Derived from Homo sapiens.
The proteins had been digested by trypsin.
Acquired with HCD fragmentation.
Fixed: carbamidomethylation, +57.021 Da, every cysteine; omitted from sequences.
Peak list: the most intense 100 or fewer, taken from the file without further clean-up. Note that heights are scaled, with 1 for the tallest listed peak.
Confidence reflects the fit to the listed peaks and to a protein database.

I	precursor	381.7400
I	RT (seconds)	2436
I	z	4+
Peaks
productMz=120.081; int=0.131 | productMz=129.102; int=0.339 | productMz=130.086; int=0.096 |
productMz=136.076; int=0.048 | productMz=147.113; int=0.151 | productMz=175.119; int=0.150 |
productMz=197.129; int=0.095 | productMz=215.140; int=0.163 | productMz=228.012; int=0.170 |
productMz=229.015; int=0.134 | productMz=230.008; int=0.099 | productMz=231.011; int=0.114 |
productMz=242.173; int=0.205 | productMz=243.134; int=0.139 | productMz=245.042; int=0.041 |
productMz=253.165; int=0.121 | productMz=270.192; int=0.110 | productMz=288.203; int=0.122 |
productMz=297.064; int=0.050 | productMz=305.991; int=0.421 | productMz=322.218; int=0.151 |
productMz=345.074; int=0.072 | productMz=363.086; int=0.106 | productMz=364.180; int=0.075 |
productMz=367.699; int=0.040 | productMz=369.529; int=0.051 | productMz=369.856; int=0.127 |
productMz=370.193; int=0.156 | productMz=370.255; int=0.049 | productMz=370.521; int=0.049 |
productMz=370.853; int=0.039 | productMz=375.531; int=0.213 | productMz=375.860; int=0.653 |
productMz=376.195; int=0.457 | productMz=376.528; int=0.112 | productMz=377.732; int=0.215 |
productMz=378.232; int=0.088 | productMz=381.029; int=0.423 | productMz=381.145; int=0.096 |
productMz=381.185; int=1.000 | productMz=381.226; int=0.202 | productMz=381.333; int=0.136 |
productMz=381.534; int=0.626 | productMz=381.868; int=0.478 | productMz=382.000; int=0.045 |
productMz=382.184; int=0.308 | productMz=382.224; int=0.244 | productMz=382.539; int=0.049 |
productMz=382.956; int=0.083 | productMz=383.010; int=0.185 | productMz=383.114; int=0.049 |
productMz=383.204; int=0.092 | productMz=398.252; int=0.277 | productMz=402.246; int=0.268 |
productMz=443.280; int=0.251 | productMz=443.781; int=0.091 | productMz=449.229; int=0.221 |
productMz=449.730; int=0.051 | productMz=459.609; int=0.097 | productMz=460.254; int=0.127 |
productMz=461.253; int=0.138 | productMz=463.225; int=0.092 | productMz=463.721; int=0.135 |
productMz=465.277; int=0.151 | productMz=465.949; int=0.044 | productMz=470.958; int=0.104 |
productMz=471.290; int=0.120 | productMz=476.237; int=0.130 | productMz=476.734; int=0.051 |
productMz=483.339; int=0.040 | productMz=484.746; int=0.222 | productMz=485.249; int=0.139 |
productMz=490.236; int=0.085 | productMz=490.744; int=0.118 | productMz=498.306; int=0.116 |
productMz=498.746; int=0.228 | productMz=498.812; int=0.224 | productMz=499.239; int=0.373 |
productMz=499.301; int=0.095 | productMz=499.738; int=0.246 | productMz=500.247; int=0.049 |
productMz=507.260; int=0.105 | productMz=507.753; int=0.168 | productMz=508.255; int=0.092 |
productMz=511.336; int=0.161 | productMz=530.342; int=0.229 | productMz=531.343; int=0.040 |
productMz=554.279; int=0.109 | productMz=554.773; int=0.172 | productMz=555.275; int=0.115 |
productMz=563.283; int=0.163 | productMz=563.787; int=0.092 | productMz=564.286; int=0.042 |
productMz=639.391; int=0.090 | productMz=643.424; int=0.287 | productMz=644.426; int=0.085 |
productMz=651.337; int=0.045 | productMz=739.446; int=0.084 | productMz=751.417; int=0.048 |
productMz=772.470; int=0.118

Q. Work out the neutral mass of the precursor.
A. Evaluating 4 × (m/z − 1.00728) gives 1522.931 Da.

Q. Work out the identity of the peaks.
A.
* 175.119 = y1
* 288.203 = y2
* 402.246 = y3
* 530.342 = y4
* 643.424 = y5
* 322.218 = y5++
* 772.470 = y6
* 443.280 = y7++
* 470.958 = y11+++
* 270.192 = b2
* 398.252 = b3
* 511.336 = b4
* 639.391 = b5
* 377.732 = y6-H2O++
* 498.306 = y8-H2O++
* 253.165 = b2-NH3
* 370.255 = a3
* 483.339 = a4
* 378.232 = y6-H2O++ isotope
* 443.781 = y7++ isotope
* 471.290 = y11+++ isotope
* 531.343 = y4 isotope
* 644.426 = y5 isotope

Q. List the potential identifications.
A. IRQLQLELKNLR
Estimated confidence: 99%

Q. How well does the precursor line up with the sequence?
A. Calculated m/z 381.7400 implies an error of +0.1 ppm.